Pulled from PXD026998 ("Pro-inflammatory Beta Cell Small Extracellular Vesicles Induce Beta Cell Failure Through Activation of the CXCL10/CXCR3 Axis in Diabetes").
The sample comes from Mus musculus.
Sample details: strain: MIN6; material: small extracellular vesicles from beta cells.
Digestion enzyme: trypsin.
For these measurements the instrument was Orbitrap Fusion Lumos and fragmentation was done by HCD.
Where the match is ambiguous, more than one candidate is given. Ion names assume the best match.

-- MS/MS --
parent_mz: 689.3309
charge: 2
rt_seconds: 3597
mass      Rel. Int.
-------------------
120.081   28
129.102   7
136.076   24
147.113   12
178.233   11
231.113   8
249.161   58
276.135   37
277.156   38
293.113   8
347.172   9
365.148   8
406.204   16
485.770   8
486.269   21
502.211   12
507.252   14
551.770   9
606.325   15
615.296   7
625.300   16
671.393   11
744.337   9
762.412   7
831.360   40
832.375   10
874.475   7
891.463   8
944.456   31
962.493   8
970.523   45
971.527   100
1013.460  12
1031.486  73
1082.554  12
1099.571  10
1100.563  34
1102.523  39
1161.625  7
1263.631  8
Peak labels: 147.113 (y1); 365.148 (y3); 502.211 (y4); 615.296 (y5); 744.337 (y6); 831.360 (y7); 944.456 (y8); 1031.486 (y9); 1102.523 (y10); 551.770 (y10^2); 625.300 (y11^2); 276.135 (b3); 347.172 (b4); 507.252 (b10^2); 129.102 (y1-H2O); 120.081 (immonium F)
Proposed peptide: GAFASLSELHCDK (99%)
Formula: C59H92N16O20S
Precursor mass error: +5.7 ppm
Matched intensity: 42%
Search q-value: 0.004
Stretches of unproven order: G1-A2, C11-D12